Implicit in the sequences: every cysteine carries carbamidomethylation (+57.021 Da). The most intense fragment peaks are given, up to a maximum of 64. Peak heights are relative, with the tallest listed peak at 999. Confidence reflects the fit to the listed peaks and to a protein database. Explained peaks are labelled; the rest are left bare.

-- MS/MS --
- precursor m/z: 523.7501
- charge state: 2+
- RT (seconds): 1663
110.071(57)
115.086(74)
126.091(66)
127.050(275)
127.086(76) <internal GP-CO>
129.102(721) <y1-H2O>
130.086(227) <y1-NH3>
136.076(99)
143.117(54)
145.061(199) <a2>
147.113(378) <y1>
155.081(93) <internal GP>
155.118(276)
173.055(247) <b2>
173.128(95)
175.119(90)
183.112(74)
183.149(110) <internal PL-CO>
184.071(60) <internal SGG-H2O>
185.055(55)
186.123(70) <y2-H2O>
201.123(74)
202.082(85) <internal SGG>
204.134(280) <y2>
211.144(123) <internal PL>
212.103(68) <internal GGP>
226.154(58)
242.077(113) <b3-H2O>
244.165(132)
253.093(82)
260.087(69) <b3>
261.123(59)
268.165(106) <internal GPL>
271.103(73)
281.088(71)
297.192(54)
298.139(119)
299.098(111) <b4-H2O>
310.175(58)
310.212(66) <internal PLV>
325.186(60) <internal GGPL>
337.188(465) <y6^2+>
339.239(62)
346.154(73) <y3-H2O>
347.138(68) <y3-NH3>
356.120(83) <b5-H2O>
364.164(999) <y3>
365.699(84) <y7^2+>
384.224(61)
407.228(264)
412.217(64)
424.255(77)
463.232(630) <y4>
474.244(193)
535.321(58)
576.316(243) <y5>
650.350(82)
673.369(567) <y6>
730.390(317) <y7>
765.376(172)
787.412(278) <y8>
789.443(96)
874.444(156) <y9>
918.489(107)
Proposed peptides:
#1 GDSGGPLVCGK [0.99]
Mods: only the fixed ones
Elemental formula: C42H71N13O16S
Precursor mass error: -0.6 ppm
Backbone bonds with an ion: 9 of 10
Protein: Granzyme M (GZMM, P51124)
Order taken from the database: G1-D2

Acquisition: The biological material was derived from Homo sapiens. Experimental condition: clinical group: histologically normal; time: adult; material: CD8+ T cells; extract: SDS-PAGE gel protein fractionation; method: gel fractionation, LTQ Orbitrap Elite; fraction: 18. Cleavage enzyme: trypsin. Fragmentation | HCD.